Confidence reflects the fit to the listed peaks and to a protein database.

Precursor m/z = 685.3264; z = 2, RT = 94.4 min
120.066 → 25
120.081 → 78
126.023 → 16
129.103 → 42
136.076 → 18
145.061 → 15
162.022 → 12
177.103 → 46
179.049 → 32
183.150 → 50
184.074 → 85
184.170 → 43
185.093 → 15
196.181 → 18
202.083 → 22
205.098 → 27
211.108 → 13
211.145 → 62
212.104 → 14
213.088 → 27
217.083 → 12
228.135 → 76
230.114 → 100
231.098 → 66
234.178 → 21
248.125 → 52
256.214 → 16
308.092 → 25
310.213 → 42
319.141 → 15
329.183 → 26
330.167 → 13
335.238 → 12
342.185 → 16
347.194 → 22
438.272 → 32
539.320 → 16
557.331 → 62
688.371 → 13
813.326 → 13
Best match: GFNSEFMPIVQT - confident
PTMs: none
Formula: C62H92N14O19S
Precursor error: -0.1 ppm
Matched intensity: 74%
Bonds covered: 7 of 11
Observed mass: 1368.638 Da
Labelled peaks: 230.114 -> y2-18 | 184.074 -> int NS-18 | 120.081 -> imm. F | 228.135 -> int VQ | 231.098 -> y2-17 | 211.145 -> int PI | 557.331 -> y5 | 248.125 -> y2 | 183.150 -> int PI-28 | 177.103 -> a2 | 310.213 -> int PIV | 438.272 -> int PIVQ | 205.098 -> b2 | 329.183 -> y3-18 | 120.066 -> y1 | 202.083 -> int NS | 347.194 -> y3 | 342.185 -> int MPI | 539.320 -> y5-18 | 319.141 -> b3 | 688.371 -> y6 | 813.326 -> b7 | 330.167 -> y3-17 | 217.083 -> int SE

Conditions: Taxonomy: Mus musculus. The experiment did not involve protease digestion of the sample. Ions fragmented via HCD.